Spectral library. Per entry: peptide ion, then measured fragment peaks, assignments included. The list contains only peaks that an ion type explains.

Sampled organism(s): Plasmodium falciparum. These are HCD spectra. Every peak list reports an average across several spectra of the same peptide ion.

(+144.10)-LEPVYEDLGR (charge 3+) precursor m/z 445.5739
102.055: 0.14 <imm(E)>
136.076: 1.00 <imm(Y)>
145.109: 0.15 <tag ion>
158.093: 0.11 <y1-NH3>
175.120: 0.24 <y1>
215.115: 0.12 <y2-NH3>
230.200: 0.06 <a1>
232.142: 0.16 <y2>
258.195: 0.12 <b1>
345.227: 0.56 <y3>
387.239: 0.43 <b2>
408.142: 0.06 <internal YED>
460.255: 0.31 <y4>
484.292: 0.41 <b3>
555.366: 0.11 <a4>
571.287: 0.09 <y5-H2O>
583.361: 0.25 <b4>
589.298: 0.24 <y5>
590.291: 0.05 <y5 iso1>
752.362: 0.17 <y6>
Reliability: 99%

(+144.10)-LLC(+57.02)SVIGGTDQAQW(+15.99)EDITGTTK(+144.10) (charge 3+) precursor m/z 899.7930
145.108: 0.09 <tag ion>
159.092: 0.07 <imm(W)>
291.215: 0.35 <y1>
371.277: 0.10 <b2>
392.262: 0.51 <y2>
493.310: 0.26 <y3>
503.314: 0.08 <a3>
531.308: 0.21 <b3>
532.319: 0.21 <y4-H2O>
550.331: 0.83 <y4>
590.344: 0.05 <a4>
596.803: 0.05 <y9-H2O^2>
600.329: 0.43 <b4-H2O>
618.340: 0.37 <b4>
633.368: 0.15 <y5-H2O>
651.379: 1.00 <y5>
689.413: 0.16 <a5>
699.398: 0.81 <b5-H2O>
717.408: 0.33 <b5>
764.462: 0.25 <y6>
830.492: 0.49 <b6>
861.480: 0.07 <y7-H2O>
879.489: 0.26 <y7>
887.512: 0.14 <b7>
944.538: 0.05 <b8>
990.522: 0.05 <y8-H2O>
1008.530: 0.13 <y8>
Reliability: 99%

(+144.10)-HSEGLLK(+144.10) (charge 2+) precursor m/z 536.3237
102.055: 0.14 <imm(E)>
110.072: 0.84 <imm(H)>
145.109: 0.47 <tag ion>
282.170: 0.11 <b1>
291.216: 1.00 <y1>
404.301: 0.29 <y2>
527.321: 0.16 <parent-H2O^2>
574.407: 0.24 <y4>
668.354: 0.10 <b5>
703.452: 0.11 <y5>
790.483: 0.51 <y6>
Reliability: 99%

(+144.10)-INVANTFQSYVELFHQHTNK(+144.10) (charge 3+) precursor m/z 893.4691
101.071: 0.20 <imm(Q)>
102.055: 0.16 <imm(E)>
110.072: 0.40 <imm(H)>
136.076: 0.79 <imm(Y)>
145.109: 0.39 <tag ion>
201.124: 0.12 <internal VE-CO>
214.119: 0.09 <internal NV>
215.140: 0.16 <internal EL-CO>
216.099: 0.15 <internal NT>
229.119: 0.14 <internal VE>
230.199: 0.11 <a1>
243.135: 0.12 <internal EL>
258.194: 0.15 <b1>
291.216: 1.00 <y1>
372.238: 0.30 <b2>
405.260: 0.20 <y2>
443.312: 0.16 <a3>
454.746: 0.10 <y6^2>
471.307: 0.31 <b3>
506.308: 0.25 <y3>
542.345: 0.20 <b4>
643.368: 0.33 <y4>
656.389: 0.17 <b5>
754.403: 0.13 <y5-NH3>
757.436: 0.17 <b6>
771.430: 0.14 <y5>
908.487: 0.22 <y6>
1168.632: 0.10 <y8>
1297.679: 0.11 <y9>
Reliability: 99%

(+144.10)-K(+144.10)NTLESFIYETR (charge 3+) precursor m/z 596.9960
136.076: 0.11 <imm(Y)>
145.109: 0.22 <tag ion>
158.092: 0.12 <y1-NH3>
175.119: 0.14 <y1>
266.178: 0.13 <b2^2>
276.167: 0.37 <y2>
307.697: 0.53 <b3-H2O^2>
316.701: 0.17 <b3^2>
364.239: 0.06 <b4-H2O^2>
405.209: 0.11 <y3>
437.766: 0.72 <b5^2>
472.275: 0.44 <b6-H2O^2>
481.282: 0.61 <b6^2>
531.350: 0.09 <b2>
545.810: 0.24 <b7-H2O^2>
551.247: 0.06 <y4-NH3>
554.816: 0.13 <b7^2>
568.273: 1.00 <y4>
590.992: 0.15 <parent-H2O^3>
611.359: 0.07 <b8^2>
614.387: 0.20 <b3-H2O>
632.398: 0.07 <b3>
681.357: 0.63 <y5>
745.480: 0.08 <b4>
828.426: 0.24 <y6>
915.457: 0.40 <y7>
943.545: 0.09 <b6-H2O>
961.555: 0.05 <b6>
1044.502: 0.16 <y8>
Reliability: 99%